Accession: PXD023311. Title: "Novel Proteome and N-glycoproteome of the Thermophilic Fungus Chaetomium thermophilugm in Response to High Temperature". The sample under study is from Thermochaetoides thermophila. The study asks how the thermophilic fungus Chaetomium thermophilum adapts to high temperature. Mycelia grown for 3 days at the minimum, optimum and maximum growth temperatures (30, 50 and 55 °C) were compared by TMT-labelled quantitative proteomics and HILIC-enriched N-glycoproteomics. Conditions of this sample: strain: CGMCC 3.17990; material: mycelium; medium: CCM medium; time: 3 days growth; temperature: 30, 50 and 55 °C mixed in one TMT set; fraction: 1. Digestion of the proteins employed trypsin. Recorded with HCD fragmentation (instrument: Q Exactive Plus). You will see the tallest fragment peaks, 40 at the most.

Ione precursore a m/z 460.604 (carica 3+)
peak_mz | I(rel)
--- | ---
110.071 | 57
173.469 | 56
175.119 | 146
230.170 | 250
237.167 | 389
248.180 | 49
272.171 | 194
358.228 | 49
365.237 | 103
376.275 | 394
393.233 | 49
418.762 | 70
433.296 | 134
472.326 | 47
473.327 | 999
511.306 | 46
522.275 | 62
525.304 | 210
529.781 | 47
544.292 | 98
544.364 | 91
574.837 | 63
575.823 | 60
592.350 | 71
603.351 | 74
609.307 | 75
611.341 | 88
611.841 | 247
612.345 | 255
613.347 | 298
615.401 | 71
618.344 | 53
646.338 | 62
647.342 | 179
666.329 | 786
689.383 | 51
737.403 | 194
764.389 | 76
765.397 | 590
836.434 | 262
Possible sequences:
1. (tmt)-YESGVAAPK(tmt), 0.99
Modified residues: a TMT 6/10/11-plex tag on the N-terminus and a TMT 6/10/11-plex tag on K9
Monoisotopic mass: 1378.7862 Da
Explained intensity: 61%
Bond coverage: 8 of 8
Taxon: Chaetomium thermophilum
Fragment ions: 376.275 [y1], 473.327 [y2], 237.167 [y2 2+], 544.364 [y3], 615.401 [y4], 393.233 [b1], 522.275 [b2], 609.307 [b3], 666.329 [b4], 765.397 [b5], 836.434 [b6], 365.237 [a1], 737.403 [a5], 230.170 [whole tag]